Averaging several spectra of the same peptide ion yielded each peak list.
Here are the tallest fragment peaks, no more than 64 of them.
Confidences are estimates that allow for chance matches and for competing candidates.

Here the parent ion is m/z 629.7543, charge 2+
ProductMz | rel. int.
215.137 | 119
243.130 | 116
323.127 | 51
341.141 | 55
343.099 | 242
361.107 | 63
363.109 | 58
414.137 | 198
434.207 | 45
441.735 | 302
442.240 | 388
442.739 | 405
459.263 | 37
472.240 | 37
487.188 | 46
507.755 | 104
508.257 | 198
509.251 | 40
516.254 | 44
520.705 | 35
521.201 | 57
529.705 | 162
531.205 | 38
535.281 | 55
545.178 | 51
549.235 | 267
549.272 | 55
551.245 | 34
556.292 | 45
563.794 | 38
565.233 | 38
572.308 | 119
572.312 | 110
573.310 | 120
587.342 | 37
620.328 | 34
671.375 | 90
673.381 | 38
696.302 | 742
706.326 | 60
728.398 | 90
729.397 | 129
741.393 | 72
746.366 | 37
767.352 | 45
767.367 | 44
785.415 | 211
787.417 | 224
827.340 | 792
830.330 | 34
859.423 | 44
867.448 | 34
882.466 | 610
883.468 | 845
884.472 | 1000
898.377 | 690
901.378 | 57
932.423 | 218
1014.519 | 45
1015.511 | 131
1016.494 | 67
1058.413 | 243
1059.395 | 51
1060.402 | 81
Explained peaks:
434.207 → y3
549.235 → y4
696.302 → y5
827.340 → y6
898.377 → y7
1058.413 → y8
529.705 → y8^2
361.107 → b3
520.705 → y8-H2O^2
343.099 → b3-H2O
414.137 → b4-H2O
545.178 → b5-H2O
363.109 → int. C[+57.0215]AM
Putative peptide: EAC[+57.0215]AMFDQMR
Probability: 99%
Lower-ranked matches: nothing close
Formula: C50H79N15O17S3; Theoretical neutral mass: 1257.4940 Da; Explained intensity: 34%; Cleavages seen: 6 of 9; Order not shown by the fragments: E1-A2, Q8-R10

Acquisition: The material is from Zea mays. Spectra were acquired by CID fragmentation.